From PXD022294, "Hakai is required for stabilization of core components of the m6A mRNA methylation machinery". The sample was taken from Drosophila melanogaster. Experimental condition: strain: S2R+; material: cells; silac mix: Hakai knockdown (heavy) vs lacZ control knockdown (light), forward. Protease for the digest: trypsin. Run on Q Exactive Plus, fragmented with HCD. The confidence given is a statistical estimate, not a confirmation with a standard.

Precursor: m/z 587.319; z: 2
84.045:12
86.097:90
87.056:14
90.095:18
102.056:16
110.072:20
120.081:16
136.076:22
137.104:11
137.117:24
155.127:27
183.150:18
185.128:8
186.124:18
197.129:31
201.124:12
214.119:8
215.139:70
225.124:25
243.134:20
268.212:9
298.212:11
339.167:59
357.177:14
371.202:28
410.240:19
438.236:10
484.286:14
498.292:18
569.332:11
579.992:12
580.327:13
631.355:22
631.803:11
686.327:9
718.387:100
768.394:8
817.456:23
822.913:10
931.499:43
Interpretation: ELNVSFLSEK(+8.01) - 99%
Molecular formula: C46[13C]6H84N10[15N]2O18
Calculated monoisotopic mass: 1172.6169 Da
Backbone bonds with an ion: 7 of 9
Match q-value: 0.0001
Measured neutral mass: 1172.623 Da
Order not shown by the fragments: E1-L2, S8-E9
Assigned peaks: 155.127 = y1 +K(+8.01) | 371.202 = y3 +SE | 484.286 = y4 +L | 631.355 = y5 +F | 718.387 = y6 +S | 817.456 = y7 +V | 931.499 = y8 +N | 243.134 = b2 +EL | 357.177 = b3 +N | 137.117 = y1-18 | 225.124 = b2-18 | 339.167 = b3-18 | 438.236 = b4-18 | 102.056 = a1 | 215.139 = a2 | 186.124 = int. NV-28 | 201.124 = int. LS | 214.119 = int. NV | 84.045 = immonium E-18 | 86.097 = immonium L/I | 87.056 = immonium N | 120.081 = immonium F